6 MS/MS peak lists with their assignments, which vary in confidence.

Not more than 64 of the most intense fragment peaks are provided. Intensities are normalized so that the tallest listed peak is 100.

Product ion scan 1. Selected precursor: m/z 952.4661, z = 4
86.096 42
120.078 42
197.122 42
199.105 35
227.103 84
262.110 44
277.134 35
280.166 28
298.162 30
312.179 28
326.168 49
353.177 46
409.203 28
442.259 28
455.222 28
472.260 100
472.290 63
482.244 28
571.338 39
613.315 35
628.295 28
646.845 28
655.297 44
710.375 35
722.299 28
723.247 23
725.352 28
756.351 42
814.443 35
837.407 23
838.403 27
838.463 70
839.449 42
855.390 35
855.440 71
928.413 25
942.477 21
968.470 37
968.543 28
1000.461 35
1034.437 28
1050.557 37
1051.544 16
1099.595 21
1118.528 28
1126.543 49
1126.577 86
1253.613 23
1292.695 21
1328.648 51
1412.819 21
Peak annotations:
571.338: y5
814.443: y7
942.477: y8
1126.577: y10
1328.648: y12
1050.557: y19 2+
628.295: b5
353.177: b3-H2O
837.407: b7-H2O
838.403: b7-NH3
86.096: immonium L/I
Best hit: ELQQENIISFFEDNFVPEISVTTPSQNEVPEVK
Conf.: 60%
Measured neutral mass: 3805.835 Da

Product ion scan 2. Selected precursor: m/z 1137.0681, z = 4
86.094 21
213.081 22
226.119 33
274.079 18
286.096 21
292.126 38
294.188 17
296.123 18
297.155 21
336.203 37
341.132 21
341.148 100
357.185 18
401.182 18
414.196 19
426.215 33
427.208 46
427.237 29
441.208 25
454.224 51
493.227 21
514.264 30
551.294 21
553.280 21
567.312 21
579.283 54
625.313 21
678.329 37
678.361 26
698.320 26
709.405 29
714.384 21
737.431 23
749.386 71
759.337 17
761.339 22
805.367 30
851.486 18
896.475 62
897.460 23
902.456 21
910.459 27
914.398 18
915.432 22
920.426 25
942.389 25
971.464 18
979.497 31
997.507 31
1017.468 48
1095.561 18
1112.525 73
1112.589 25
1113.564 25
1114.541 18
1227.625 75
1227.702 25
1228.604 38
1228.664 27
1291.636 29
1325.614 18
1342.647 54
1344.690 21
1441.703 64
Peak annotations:
714.384: y5
902.456: y7
1227.625: y10
1342.647: y11
1441.703: y12
336.203: b3
579.283: b5
678.361: b6
749.386: b7
896.475: b8
997.507: b9
1112.525: b10
1113.564: y9-NH3
1325.614: y11-NH3
979.497: b9-H2O
551.294: a5
401.182: internal WVD
414.196: internal QDVA
454.224: internal PQDI
514.264: internal IWVD
567.312: internal PQDIL
86.094: immonium L/I
Best hit: VVHQDVAFTDPTLDSTEINVPQDILGIWVDPIDSTYQYIK
Conf.: 90%
Bond coverage: 12 of 39; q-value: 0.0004; Measured neutral mass: 4544.243 Da

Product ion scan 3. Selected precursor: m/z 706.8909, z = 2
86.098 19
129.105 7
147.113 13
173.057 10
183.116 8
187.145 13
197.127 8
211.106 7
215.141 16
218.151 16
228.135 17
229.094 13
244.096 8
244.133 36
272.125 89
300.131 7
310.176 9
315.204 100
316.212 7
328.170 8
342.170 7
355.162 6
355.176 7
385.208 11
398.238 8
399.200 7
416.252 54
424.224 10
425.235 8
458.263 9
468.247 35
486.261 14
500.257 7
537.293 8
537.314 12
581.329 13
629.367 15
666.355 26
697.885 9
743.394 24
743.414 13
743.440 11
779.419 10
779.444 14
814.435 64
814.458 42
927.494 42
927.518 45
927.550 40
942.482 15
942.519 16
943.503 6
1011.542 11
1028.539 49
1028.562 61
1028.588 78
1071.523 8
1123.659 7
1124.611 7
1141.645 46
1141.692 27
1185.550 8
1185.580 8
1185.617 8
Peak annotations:
147.113: y1
218.151: y2
315.204: y3
416.252: y4
629.367: y6
743.414: y7
814.435: y8
927.518: y9
1028.562: y10
1141.645: y11
173.057: b2
272.125: b3
385.208: b4
486.261: b5
398.238: y4-H2O
1011.542: y10-NH3
1123.659: y11-H2O
1124.611: y11-NH3
468.247: b5-H2O
581.329: b6-H2O
244.133: a3
458.263: a5
697.885: p-H2O 2+
187.145: internal LT-CO
197.127: internal LT-H2O
215.141: internal LT
229.094: internal NN
300.131: internal ANN
399.200: internal ANNV
86.098: immonium L/I
Best hit: DGVLTLANNVTPAK
Conf.: 99%
Bond coverage: 11 of 13; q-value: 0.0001; Measured neutral mass: 1411.767 Da

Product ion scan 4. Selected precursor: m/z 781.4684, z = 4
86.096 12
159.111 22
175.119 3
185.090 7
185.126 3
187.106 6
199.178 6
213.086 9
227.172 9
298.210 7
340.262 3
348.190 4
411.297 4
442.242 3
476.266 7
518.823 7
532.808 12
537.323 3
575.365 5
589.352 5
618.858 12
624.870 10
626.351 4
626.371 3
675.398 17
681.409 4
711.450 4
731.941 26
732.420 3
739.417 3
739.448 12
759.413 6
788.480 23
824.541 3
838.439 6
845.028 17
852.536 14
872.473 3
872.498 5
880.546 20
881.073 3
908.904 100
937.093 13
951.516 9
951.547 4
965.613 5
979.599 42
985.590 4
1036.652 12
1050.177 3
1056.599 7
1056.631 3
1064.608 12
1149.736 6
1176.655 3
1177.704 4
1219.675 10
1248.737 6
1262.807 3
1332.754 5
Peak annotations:
175.119: y1
537.323: y10 2+
618.858: y11 2+
675.398: y12 2+
731.941: y13 2+
788.480: y14 2+
845.028: y15 2+
880.546: y16 2+
937.093: y17 2+
1050.177: y19 2+
908.904: y25 3+
979.599: y27 3+
187.106: b2
759.413: y7-NH3
872.498: y8-NH3
985.590: y9-NH3
1056.631: y10-NH3
1219.675: y11-NH3
1332.754: y12-NH3
159.111: a2
185.090: internal PS
213.086: internal PD
298.210: internal ALL
340.262: internal LLL
348.190: internal LYA
411.297: internal ALLL
442.242: internal PSTR
86.096: immonium L/I
Best hit: SVPDPSTRALLLLALLILYALLSRLTGSR
Conf.: 90%
Bond coverage: 12 of 28; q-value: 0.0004; Measured neutral mass: 3121.844 Da

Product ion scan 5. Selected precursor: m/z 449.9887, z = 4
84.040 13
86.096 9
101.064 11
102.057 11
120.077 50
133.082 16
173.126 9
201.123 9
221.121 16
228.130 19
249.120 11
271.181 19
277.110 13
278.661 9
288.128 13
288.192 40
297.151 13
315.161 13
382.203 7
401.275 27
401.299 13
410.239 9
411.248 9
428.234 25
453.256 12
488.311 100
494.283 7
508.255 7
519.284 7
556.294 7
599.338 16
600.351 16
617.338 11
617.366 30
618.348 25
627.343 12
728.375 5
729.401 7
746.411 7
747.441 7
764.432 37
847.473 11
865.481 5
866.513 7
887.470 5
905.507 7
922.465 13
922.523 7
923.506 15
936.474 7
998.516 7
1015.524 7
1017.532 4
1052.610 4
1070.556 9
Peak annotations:
488.311: y4
617.366: y5
764.432: y6
865.481: y7
315.161: b3
627.343: b6
271.181: y2-NH3
746.411: y6-H2O
847.473: y7-H2O
297.151: b3-H2O
410.239: b4-H2O
1015.524: b10-H2O
86.096: immonium L/I
Best hit: VQSLQATFGTFESILR
Conf.: 90%
Bond coverage: 6 of 15; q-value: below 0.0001; Measured neutral mass: 1795.926 Da

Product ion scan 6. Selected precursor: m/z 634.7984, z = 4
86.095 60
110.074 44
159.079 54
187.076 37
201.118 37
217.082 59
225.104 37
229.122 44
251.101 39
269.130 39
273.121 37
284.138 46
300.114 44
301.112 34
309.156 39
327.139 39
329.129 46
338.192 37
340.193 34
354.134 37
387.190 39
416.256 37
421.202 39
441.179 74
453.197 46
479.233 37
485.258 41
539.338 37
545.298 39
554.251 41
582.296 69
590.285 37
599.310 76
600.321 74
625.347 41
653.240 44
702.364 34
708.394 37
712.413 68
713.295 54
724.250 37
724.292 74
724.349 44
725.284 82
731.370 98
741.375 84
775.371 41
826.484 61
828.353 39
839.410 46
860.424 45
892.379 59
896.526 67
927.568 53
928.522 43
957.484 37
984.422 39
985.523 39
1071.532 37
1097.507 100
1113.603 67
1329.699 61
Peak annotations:
599.310: y5
896.526: y8
217.082: b2
354.134: b3
441.179: b4
653.240: b6
724.292: b7
892.379: b9
582.296: y5-NH3
86.095: immonium L/I
110.074: immonium H
Best hit: DTHSPDAPAASGTSESEALISHLDK
Conf.: 90%
Bond coverage: 8 of 24; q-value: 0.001; Measured neutral mass: 2535.164 Da

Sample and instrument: The sample originates from Homo sapiens. The protease here was trypsin. Measured on TripleTOF 5600.